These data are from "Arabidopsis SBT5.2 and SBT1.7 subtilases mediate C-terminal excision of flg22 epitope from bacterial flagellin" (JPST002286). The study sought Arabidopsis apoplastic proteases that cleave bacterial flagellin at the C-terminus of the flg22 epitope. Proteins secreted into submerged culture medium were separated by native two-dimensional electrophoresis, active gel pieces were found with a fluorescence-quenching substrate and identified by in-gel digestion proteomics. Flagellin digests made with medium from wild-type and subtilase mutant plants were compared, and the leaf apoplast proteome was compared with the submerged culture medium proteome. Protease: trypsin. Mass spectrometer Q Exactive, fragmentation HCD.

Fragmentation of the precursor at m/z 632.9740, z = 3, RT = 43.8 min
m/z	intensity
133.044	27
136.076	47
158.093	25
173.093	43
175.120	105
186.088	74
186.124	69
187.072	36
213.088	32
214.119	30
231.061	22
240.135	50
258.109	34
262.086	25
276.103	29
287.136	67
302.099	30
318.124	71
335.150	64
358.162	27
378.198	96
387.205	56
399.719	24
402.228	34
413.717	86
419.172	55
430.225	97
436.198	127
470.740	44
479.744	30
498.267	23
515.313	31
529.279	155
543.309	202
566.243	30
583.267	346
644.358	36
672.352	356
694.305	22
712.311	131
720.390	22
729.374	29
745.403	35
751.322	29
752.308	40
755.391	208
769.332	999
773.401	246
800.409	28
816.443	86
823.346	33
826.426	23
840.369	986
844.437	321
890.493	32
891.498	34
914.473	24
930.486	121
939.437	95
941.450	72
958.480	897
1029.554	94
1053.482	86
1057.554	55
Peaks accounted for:
| m/z | ion |
|---|---|
| 175.120 | y1 |
| 335.150 | y2 |
| 436.198 | y3 |
| 583.267 | y4 |
| 712.311 | y5 |
| 769.332 | y6 |
| 840.369 | y7 |
| 939.437 | y8 |
| 1053.482 | y9 |
| 430.225 | b3 |
| 543.309 | b4 |
| 672.352 | b5 |
| 773.401 | b6 |
| 387.205 | b6²⁺ |
| 844.437 | b7 |
| 958.480 | b8 |
| 479.744 | b8²⁺ |
| 1057.554 | b9 |
| 529.279 | b9²⁺ |
| 158.093 | y1-NH3 |
| 318.124 | y2-NH3 |
| 419.172 | y3-NH3 |
| 566.243 | y4-NH3 |
| 694.305 | y5-H2O |
| 751.322 | y6-H2O |
| 752.308 | y6-NH3 |
| 823.346 | y7-NH3 |
| 755.391 | b6-H2O |
| 378.198 | b6-H2O²⁺ |
| 826.426 | b7-H2O |
| 413.717 | b7-H2O²⁺ |
| 941.450 | b8-NH3 |
| 470.740 | b8-H2O²⁺ |
| 402.228 | a3 |
| 515.313 | a4 |
| 644.358 | a5 |
| 745.403 | a6 |
| 816.443 | a7 |
| 930.486 | a8 |
| 1029.554 | a9 |
| 173.093 | internal TA |
| 186.088 | internal AN |
| 186.124 | internal NV-CO |
| 187.072 | internal GE |
| 214.119 | internal NV |
| 258.109 | internal AGE |
| 262.086 | internal TC[+57.0215] |
| 287.136 | internal TAN |
| 133.044 | immonium C(cam) |
Interpretation: RC[+57.0215]ILETANVAGEFTC[+57.0215]R
P(correct): 99%
Explained intensity: 94%
Bond coverage: 13 of 15
Observed mass: 1895.900 Da
Residues whose order the peaks leave open: R1-I3